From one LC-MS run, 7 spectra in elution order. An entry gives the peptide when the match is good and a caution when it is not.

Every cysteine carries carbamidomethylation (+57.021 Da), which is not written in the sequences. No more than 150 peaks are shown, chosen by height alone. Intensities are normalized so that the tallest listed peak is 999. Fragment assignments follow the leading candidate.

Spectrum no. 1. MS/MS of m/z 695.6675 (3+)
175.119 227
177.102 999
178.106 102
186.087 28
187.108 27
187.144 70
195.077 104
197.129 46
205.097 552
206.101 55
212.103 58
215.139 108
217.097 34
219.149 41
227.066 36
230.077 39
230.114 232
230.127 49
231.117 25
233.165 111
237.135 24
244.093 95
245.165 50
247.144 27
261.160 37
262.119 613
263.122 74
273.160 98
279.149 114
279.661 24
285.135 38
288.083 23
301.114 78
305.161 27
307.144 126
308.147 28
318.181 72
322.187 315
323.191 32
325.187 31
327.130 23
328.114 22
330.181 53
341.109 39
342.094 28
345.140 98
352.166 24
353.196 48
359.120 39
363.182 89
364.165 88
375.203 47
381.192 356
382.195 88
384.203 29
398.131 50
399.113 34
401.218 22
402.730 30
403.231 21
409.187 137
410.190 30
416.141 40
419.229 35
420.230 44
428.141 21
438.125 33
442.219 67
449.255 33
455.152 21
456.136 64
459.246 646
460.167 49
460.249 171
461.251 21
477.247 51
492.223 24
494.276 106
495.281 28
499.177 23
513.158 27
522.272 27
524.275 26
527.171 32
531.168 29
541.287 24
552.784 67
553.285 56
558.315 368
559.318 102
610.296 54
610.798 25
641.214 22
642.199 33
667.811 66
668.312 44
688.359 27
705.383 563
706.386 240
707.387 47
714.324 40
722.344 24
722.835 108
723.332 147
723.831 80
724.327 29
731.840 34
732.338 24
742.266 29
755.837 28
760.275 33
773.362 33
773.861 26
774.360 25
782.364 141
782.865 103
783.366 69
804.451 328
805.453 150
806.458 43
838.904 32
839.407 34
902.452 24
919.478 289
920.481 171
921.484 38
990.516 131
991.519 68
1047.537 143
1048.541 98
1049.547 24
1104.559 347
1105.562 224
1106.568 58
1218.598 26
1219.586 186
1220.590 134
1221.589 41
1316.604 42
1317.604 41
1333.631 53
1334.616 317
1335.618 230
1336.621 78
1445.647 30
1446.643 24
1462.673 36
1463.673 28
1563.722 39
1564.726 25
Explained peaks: nothing assigned
Rank 1: no reliable match
Neutral mass: 2083.981 Da
A peptide near this m/z would explain some peaks: GFGFITQDNGGADVFVHFR (3+), giving y1+ 175.119 | b2+ 205.097 | b3+ 262.119 | y2+ 322.187 | b4+ 409.187 | y3+ 459.246 | b5+ 522.272 | y4+ 558.315 | y5+ 705.383 | y6+ 804.451 | y7+ 919.478 | y8+ 990.516 | y9+ 1047.537 | y10+ 1104.559 | y11+ 1218.598 | y12+ 1333.631

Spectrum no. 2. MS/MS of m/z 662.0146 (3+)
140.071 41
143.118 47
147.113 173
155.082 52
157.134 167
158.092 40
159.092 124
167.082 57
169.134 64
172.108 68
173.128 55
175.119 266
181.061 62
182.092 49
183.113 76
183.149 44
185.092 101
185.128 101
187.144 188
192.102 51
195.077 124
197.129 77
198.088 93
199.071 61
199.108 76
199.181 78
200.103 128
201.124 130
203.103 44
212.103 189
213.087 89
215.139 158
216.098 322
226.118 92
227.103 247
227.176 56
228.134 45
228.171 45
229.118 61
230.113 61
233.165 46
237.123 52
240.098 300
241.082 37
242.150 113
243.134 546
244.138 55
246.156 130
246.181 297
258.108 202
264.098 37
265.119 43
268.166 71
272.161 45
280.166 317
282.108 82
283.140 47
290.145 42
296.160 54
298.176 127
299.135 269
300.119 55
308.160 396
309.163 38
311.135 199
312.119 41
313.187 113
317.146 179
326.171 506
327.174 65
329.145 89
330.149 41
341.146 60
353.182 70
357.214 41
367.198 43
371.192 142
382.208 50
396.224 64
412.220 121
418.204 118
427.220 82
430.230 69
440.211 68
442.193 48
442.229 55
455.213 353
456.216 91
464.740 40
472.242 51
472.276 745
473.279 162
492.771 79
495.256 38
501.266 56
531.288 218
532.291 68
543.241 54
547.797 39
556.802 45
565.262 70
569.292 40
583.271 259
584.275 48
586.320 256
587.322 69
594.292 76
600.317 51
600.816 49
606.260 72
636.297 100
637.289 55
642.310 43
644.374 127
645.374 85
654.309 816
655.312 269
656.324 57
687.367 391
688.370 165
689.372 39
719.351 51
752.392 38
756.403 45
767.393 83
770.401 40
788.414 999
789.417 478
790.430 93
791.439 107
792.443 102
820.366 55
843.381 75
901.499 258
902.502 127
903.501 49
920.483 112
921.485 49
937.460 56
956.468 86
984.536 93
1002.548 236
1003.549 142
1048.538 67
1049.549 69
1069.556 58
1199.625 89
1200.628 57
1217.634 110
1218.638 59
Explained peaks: y1+ 175.119 | b2+ 201.124 | b5+ 472.276 | y1-NH3+ 158.092 | b2-H2O+ 183.113 | a2+ 173.128 | b5+ M+1 473.279
Rank 1: VTIASTAFDGSLTM(ox)KAAQR [30%] / other [70%]
Neutral mass: 1983.022 Da

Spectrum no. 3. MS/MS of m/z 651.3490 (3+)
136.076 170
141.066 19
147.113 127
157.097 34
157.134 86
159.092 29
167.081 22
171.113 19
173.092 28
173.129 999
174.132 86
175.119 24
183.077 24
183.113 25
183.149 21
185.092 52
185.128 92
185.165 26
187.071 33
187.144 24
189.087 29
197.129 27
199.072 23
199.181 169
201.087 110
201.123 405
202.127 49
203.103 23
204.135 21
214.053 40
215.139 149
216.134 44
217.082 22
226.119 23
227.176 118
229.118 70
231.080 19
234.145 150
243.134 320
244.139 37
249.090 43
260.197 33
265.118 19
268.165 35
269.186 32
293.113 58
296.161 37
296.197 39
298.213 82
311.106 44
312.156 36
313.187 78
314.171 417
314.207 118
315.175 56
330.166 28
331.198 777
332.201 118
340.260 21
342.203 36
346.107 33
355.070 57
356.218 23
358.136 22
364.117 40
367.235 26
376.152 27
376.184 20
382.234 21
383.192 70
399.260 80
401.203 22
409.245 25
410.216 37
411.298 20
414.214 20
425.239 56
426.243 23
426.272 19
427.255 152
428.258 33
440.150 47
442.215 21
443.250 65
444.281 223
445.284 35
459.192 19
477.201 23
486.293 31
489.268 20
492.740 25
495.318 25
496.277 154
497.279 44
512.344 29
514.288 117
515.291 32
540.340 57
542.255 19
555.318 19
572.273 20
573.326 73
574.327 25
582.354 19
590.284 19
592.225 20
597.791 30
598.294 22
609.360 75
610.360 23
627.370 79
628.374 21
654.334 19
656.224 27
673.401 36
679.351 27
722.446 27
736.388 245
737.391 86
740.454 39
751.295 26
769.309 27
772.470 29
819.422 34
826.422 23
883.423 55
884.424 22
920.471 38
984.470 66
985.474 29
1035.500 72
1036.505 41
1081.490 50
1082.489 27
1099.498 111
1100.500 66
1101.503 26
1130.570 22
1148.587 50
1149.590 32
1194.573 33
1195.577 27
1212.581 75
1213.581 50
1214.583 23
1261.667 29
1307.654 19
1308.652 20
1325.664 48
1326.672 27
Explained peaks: nothing assigned
Rank 1: no peptide assigned
Neutral mass: 1951.025 Da

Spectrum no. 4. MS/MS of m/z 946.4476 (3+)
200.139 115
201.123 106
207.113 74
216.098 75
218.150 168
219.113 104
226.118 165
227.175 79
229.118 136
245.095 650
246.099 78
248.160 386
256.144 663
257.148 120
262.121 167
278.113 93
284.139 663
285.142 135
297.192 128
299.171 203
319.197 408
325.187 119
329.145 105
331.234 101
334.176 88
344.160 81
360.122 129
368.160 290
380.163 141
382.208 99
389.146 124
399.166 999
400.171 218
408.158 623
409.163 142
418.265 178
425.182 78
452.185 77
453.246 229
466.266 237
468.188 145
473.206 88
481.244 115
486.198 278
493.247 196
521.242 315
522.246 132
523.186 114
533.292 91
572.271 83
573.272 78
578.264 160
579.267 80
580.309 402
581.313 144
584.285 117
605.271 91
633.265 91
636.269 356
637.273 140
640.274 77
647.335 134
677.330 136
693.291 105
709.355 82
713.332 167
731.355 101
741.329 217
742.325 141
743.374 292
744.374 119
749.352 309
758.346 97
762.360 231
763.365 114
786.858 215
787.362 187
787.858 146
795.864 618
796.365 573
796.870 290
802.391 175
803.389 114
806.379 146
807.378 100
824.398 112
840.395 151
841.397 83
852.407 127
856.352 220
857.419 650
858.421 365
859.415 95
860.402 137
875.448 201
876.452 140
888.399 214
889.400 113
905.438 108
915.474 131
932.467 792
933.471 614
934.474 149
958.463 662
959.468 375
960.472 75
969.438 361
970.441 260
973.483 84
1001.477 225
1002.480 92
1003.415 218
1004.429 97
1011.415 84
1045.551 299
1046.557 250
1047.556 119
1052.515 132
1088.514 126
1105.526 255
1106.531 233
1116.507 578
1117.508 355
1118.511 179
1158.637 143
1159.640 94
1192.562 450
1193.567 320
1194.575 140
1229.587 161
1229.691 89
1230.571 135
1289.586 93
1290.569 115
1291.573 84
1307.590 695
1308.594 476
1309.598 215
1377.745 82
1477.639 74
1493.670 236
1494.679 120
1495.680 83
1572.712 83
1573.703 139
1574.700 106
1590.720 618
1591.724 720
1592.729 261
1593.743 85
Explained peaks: nothing assigned
Rank 1: unassigned
Neutral mass: 2836.321 Da

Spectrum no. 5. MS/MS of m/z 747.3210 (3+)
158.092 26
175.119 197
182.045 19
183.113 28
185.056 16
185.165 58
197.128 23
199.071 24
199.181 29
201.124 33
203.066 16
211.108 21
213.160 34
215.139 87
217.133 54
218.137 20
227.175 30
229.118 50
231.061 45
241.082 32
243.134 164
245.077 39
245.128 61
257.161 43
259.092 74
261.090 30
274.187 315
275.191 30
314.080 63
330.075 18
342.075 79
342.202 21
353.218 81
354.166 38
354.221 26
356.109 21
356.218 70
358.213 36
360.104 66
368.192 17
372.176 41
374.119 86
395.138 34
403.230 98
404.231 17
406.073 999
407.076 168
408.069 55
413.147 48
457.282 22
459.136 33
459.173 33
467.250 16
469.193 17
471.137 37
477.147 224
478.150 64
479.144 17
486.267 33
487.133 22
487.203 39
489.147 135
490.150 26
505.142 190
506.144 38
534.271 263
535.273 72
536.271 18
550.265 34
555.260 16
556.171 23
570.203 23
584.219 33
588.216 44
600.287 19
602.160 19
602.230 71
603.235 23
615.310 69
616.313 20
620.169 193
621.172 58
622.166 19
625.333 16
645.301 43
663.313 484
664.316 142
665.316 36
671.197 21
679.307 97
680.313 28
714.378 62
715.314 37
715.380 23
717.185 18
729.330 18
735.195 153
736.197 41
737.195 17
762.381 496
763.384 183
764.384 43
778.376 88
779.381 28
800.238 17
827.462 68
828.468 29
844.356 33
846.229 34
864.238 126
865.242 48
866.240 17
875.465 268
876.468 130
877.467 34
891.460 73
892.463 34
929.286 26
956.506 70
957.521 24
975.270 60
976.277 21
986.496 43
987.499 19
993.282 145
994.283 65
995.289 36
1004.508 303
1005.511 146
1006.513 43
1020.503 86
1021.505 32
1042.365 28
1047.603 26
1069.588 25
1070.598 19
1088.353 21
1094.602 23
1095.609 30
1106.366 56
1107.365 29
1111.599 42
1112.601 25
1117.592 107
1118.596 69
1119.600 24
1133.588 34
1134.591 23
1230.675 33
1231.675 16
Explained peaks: nothing assigned
Rank 1: no peptide assigned
Neutral mass: 2238.941 Da

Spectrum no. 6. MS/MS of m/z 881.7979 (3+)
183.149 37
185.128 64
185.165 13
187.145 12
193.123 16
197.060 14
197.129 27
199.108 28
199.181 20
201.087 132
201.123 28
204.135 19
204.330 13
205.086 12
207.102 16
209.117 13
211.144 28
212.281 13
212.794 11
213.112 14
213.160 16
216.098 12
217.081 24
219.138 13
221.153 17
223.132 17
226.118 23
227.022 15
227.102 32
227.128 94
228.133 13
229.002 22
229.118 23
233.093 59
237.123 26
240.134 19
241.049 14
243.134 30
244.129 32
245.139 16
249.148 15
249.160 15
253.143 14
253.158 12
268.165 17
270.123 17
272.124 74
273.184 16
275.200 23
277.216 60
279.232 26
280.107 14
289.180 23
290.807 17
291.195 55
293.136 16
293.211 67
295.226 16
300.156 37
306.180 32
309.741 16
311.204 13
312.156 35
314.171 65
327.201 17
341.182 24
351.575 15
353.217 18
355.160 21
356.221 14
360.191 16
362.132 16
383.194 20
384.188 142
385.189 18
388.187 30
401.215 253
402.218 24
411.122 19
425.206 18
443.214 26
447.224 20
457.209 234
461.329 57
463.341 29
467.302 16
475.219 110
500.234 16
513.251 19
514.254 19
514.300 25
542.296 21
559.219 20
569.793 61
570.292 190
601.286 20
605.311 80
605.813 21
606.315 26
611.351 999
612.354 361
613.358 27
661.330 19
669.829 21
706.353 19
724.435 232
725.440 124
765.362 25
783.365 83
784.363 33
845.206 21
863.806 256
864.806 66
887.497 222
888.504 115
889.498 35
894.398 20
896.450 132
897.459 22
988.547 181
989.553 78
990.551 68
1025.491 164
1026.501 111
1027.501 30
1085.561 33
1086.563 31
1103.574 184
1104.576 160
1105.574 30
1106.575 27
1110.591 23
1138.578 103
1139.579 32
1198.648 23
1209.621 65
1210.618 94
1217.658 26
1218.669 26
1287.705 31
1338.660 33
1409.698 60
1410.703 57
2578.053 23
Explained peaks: y3+ 401.215 | y4+ 514.300 | y5+ 611.351 | y5++ 306.180 | y6+ 724.435 | y7+ 887.497 | y8+ 988.547 | y9+ 1103.574 | y11+ 1287.705 | b4+ 559.219 | y3-NH3+ 384.188 | y9-H2O+ 1085.561 | y10-H2O+ 1198.648 | b6-NH3+ 783.365 | b7-NH3+ 896.450 | b8-NH3+ 1025.491 | b8-NH3++ 513.251 | b9-NH3+ 1138.578 | b9-NH3++ 569.793 | b10-NH3+ 1209.621 | b10-NH3++ 605.311 | b11-NH3+ 1338.660 | b11-NH3++ 669.829 | b12-NH3+ 1409.698 | internal IP-CO 183.149 | internal LA 185.128 | internal PE-CO 199.108 | internal AE 201.087 | internal LD-CO 201.123 | internal IP 211.144 | internal DT 217.081 | internal PE 227.102 | internal LD 229.118 | internal IE 243.134 | internal DK 244.129 | internal AEA 272.124 | internal ALD 300.156 | internal ELA 314.171 | internal IIE 356.221 | internal ELAE 443.214 | y3-NH3+ M+1 385.189 | y3+ M+1 402.218 | b9-NH3++ M+1 570.292 | b10-NH3++ M+1 605.813 | b10-NH3++ M+2 606.315 | y5+ M+1 612.354 | y5+ M+2 613.358 | y6+ M+1 725.440 | b6-NH3+ M+1 784.363 | y7+ M+1 888.504 | b7-NH3+ M+1 897.459 | y8+ M+1 989.553 | y8+ M+2 990.551 | b8-NH3+ M+1 1026.501 | b8-NH3+ M+2 1027.501 | y9-H2O+ M+1 1086.563 | y9+ M+1 1104.576 | y9+ M+2 1105.574 | y9+ M+3 1106.575 | b9-NH3+ M+1 1139.579 | b10-NH3+ M+1 1210.618 | b12-NH3+ M+1 1410.703
Rank 1: QWEDKIIELAEALDTYIPLPER via the M+1 peak [90%]
Formula: C121H188N28O38
Theoretical neutral mass: 2641.3639 Da
Neutral mass: 2642.372 Da (M+1 peak)
Order taken from the database: Q1-D4, K5-E11, A12-L13, P20-R22

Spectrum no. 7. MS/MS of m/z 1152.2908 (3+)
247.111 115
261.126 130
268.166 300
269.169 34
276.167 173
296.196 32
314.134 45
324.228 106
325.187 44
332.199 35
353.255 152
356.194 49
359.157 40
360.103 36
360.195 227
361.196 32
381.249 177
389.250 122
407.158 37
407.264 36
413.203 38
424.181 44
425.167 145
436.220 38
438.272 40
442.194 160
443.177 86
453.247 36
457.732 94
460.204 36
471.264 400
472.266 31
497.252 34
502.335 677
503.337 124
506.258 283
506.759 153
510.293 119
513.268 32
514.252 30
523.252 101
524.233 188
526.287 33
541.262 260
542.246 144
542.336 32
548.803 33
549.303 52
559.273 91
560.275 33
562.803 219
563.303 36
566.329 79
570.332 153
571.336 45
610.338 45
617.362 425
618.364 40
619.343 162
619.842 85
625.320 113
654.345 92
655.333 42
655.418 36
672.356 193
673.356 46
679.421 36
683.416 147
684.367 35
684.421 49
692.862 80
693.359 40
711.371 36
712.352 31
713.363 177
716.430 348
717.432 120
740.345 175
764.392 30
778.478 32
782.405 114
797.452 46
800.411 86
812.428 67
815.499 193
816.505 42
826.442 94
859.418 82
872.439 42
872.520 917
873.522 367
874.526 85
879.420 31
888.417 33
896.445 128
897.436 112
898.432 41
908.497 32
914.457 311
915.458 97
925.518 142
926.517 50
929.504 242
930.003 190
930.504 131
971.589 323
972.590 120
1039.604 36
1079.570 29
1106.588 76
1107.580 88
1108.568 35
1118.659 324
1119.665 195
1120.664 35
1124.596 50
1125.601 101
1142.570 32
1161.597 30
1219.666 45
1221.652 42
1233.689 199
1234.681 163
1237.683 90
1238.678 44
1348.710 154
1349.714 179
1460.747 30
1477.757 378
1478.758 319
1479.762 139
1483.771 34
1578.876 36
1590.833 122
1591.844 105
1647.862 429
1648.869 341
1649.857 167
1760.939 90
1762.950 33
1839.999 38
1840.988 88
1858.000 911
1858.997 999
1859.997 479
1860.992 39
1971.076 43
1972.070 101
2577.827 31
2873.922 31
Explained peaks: nothing assigned
Rank 1: unassigned
Neutral mass: 3453.851 Da
A peptide near this m/z would explain some peaks: QTETVLGANPLIM(ox)VLPIGIEDDFVGVVDLLTR (3+), giving y2+ 276.167 | b3+ 359.157 | y3+ 389.250 | b4+ 460.204 | y4+ 502.335 | b5+ 559.273 | y5+ 617.362 | b6+ 672.356 | y6+ 716.430 | b8+ 800.411 | y7+ 815.499 | y8+ 872.520 | b9+ 914.457 | y9+ 971.589 | y10+ 1118.659 | b11+ 1124.596 | y11+ 1233.689 | b12+ 1237.683 | y12+ 1348.710 | y13+ 1477.757 | y14+ 1590.833 | y15+ 1647.862 | y16+ 1760.939 | y17+ 1858.000 | y18+ 1971.076

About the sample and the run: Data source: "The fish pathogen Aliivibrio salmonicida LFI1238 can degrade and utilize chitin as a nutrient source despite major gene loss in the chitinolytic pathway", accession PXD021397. The sample is from Aliivibrio salmonicida LFI1238. The sample: strain: LFI1238; medium: minimal medium with 1% beta-chitin as sole carbon source; time: mid-exponential phase. Protease used: trypsin. Mass spectrometer: Q Exactive. Fragmentation method: HCD.